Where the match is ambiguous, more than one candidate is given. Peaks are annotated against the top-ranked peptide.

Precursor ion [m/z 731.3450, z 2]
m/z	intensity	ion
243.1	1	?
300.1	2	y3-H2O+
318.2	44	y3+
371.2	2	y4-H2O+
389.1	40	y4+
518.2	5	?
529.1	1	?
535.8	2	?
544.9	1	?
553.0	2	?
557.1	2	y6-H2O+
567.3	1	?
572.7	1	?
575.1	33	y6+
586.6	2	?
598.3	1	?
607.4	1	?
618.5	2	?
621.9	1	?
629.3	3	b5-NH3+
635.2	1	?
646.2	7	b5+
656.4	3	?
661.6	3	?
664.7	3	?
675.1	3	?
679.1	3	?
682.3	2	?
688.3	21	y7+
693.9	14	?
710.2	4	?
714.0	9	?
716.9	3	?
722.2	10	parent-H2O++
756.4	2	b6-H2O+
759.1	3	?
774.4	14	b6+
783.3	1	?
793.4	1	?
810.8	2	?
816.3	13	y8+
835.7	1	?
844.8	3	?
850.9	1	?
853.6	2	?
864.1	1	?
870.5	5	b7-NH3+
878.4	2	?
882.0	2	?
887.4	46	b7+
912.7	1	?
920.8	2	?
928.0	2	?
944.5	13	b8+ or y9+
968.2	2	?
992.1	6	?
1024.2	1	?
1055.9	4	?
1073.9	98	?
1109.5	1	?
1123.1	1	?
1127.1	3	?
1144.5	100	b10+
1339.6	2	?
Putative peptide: LEFQQQLGEAPSD (prob. 99%)
Modifications: none
Elemental formula: C63H96N16O24
Theoretical neutral mass: 1460.6783 Da
Precursor error: -2.0 ppm
Explained intensity: 63%
Cleavages seen: 5 of 12
Protein: Bublin coiled-coil protein (BBLN, Q9BUW7)
Location: 68-80
Protein's organism: Homo sapiens
Measured neutral mass: 1460.675 Da
Order not fixed by the main ion series: L1-Q5, G8-E9, P11-D13

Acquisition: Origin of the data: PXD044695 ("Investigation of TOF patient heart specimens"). organism=Homo sapiens. Sample details: material: heart right ventricle; clinical group: tetralogy of Fallot; extract: anti-CAMK2D immunoaffinity enrichment, 8-14 kDa gel band. Digestion of the proteins employed trypsin. Measurements were performed with LTQ Orbitrap Velos as the instrument. Fragments were measured at unit resolution, so match them within 0.5 m/z.